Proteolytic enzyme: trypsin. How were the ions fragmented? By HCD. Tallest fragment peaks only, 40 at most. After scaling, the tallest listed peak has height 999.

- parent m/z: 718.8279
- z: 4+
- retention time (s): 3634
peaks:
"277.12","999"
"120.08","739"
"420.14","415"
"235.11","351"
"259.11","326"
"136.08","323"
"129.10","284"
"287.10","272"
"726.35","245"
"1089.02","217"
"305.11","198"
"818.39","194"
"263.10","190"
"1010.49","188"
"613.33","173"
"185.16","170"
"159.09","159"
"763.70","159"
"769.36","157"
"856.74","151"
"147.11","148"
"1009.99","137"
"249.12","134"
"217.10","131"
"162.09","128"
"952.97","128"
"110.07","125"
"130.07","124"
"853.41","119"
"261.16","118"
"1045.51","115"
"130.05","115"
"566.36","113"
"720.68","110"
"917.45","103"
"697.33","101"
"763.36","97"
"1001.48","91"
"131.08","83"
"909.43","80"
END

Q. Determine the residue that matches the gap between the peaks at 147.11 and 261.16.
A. It works out to 114.05, which fits asparagine (N) (residue mass 114.04).

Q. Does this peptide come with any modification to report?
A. Yes, the peptide bears acetylation on the N-terminus.

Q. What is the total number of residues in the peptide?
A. 23 residues in total.

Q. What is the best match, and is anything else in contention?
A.
- [Acetyl]-DFDFESANAQFNKEEIDREFHNK (confidence 99%)

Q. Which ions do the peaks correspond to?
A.
mz,ion
147.11,y1
261.16,y2
131.08,y2++
853.41,y13++
917.45,y14++
952.97,y15++
1009.99,y16++
1045.51,y17++
697.33,y17+++
1089.02,y18++
726.35,y18+++
769.36,y19+++
818.39,y20+++
856.74,y21+++
305.11,b2
420.14,b3
129.10,y1-H2O
1001.48,y16-NH3++
287.10,b2-H2O
130.05,a1
277.12,a2
235.11,int. FD-CO
263.10,int. FD
110.07,imm(H)
120.08,imm(F)
1010.49,y16++ 13C